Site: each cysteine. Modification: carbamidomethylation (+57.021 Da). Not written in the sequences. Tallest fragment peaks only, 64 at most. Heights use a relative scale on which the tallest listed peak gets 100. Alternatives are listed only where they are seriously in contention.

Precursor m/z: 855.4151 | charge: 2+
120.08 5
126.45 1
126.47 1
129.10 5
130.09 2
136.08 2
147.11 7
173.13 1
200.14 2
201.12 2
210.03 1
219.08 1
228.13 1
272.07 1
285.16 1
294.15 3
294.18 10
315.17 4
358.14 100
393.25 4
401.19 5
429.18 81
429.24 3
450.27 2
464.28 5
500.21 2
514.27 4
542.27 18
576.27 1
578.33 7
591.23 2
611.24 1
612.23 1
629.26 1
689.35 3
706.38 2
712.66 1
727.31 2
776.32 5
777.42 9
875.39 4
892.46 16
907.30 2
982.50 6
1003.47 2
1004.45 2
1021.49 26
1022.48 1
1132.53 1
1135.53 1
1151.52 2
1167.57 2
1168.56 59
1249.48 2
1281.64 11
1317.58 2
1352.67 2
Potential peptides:
- [Glu->pyro-Glu]-EVM[Oxidation]ALFEDAQNAVFK	75%
Observed mass: 1708.816 Da
Fragment annotation:
120.08 5 F immonium
126.45 1 n/a
126.47 1 n/a
129.10 5 y1-H2O
130.09 2 y1-NH3
136.08 2 n/a
147.11 7 y1
173.13 1 n/a
200.14 2 n/a
201.12 2 n/a
210.03 1 n/a
219.08 1 internal-M[Oxidation]A
228.13 1 n/a
272.07 1 n/a
285.16 1 internal-NAV
294.15 3 b3-CH4SO
294.18 10 y2
315.17 4 n/a
358.14 100 b3
393.25 4 y3
401.19 5 a4
429.18 81 b4
429.24 3 n/a
450.27 2 n/a
464.28 5 y4
500.21 2 n/a
514.27 4 a5
542.27 18 b5
576.27 1 y10-NH3^2
578.33 7 y5
591.23 2 n/a
611.24 1 n/a
612.23 1 n/a
629.26 1 n/a
689.35 3 n/a
706.38 2 y6
712.66 1 n/a
727.31 2 n/a
776.32 5 n/a
777.42 9 y7
875.39 4 n/a
892.46 16 y8
907.30 2 n/a
982.50 6 n/a
1003.47 2 y9-H2O
1004.45 2 n/a
1021.49 26 y9
1022.48 1 n/a
1132.53 1 n/a
1135.53 1 n/a
1151.52 2 n/a
1167.57 2 n/a
1168.56 59 y10
1249.48 2 n/a
1281.64 11 y11
1317.58 2 b12
1352.67 2 y12

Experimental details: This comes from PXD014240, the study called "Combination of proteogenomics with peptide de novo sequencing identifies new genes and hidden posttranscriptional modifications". Sample organism: Sordaria macrospora. Sample conditions: strain: R19027 (wild type); genotype: wild type; genome: PRJNA391581; material: mycelium; time: 7 days; medium: BMM liquid medium; method: trypsin digestion, pH 8. Digestion enzyme: trypsin.